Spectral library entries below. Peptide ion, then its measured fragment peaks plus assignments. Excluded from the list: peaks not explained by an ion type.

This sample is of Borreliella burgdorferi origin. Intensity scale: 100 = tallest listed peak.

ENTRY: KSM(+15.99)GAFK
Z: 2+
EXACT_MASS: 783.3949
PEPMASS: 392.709
m/z | Intensity | label
:-: | :-: | :-:
84.081 | 62 | imm K-NH3
104.053 | 33 | imm M
120.081 | 68 | imm F
129.102 | 100 | y1-H2O
130.086 | 15 | y1-NH3
147.113 | 27 | y1
294.182 | 10 | y2
335.183 | 11 | a3
346.152 | 7 | b3-NH3
363.178 | 20 | b3
384.197 | 5 | precursor-NH3^2
474.211 | 9 | b5-NH3
491.237 | 25 | b5
Assignment confidence: strong, 90%

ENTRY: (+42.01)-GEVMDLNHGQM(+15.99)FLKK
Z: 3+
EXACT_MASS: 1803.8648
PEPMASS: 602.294
m/z | Intensity | label
:-: | :-: | :-:
102.055 | 22 | imm E
110.071 | 22 | imm H
120.081 | 30 | imm F
129.102 | 100 | y1-H2O
130.086 | 21 | y1-NH3
147.113 | 35 | y1
275.208 | 13 | y2
616.334 | 9 | y10^2
673.849 | 14 | y11^2
707.369 | 23 | y12-CH4SO^2
739.370 | 34 | y12^2
788.902 | 9 | y13^2
789.410 | 15 | y13^2 isotope
803.480 | 7 | y7-CH4SO
867.474 | 8 | y7
1004.538 | 15 | y8
Assignment confidence: very strong, 99%

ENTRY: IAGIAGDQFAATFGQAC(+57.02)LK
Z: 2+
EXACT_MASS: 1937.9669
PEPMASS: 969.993
m/z | Intensity | label
:-: | :-: | :-:
120.081 | 100 | imm F
129.102 | 90 | y1-H2O
147.113 | 30 | y1
185.128 | 23 | b2
242.150 | 55 | b3
242.187 | 17 | y2-H2O
244.093 | 32 | int AGD
260.198 | 16 | y2
313.188 | 28 | int AGIA
372.153 | 33 | int AGDQ
420.229 | 16 | y3
676.347 | 25 | y6
924.460 | 25 | y8
995.498 | 33 | y9
1066.538 | 41 | y10
1213.594 | 22 | y11
1513.715 | 21 | y14
Assignment confidence: very strong, 99%